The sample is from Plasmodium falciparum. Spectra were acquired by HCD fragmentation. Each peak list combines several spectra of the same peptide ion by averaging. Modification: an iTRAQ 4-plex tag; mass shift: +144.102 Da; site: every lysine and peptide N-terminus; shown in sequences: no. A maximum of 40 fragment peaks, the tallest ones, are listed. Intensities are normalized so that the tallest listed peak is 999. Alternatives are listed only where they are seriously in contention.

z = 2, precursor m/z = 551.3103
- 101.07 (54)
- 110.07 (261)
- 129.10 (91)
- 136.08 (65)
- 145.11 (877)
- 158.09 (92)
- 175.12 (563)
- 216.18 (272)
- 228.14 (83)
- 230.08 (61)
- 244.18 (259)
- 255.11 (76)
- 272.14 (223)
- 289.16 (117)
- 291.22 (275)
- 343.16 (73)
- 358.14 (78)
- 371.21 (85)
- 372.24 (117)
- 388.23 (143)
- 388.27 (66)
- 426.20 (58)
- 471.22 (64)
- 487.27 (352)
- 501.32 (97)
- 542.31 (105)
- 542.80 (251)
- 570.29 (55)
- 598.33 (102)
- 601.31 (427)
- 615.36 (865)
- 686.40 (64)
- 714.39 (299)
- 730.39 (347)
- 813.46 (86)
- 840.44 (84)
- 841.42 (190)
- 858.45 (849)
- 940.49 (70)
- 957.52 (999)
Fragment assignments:
y1 +R	175.12
y2 +N	289.16
y3 +V	388.23
y4 +I	501.32
y5 +N	615.36
y6 +D	730.39
y7 +Q	858.45
b1 +V	244.18
b2 +Q	372.24
b3 +D	487.27
b4 +N	601.31
b5 +I	714.39
b6 +V	813.46
y1-NH3	158.09
y2-NH3	272.14
y3-NH3	371.21
y5-NH3	598.33
y7-H2O	840.44
y7-NH3	841.42
a1	216.18
a5	686.40
precursor-H2O 2+	542.31
precursor-NH3 2+	542.80
int. NI	228.14
int. DN	230.08
int. DNI	343.16
int. QDN	358.14
int. QDNI	471.22
imm(Q)	101.07
whole tag	145.11
Sequences that fit:
1. VQDNIVNR (prob. 0.99)
PTMs: only the fixed ones | Molecular formula: C43[13C]3H80N15[15N]O15 | Theoretical neutral mass: 1100.6060 Da | Matched intensity: 78% | Bond coverage: 7 of 7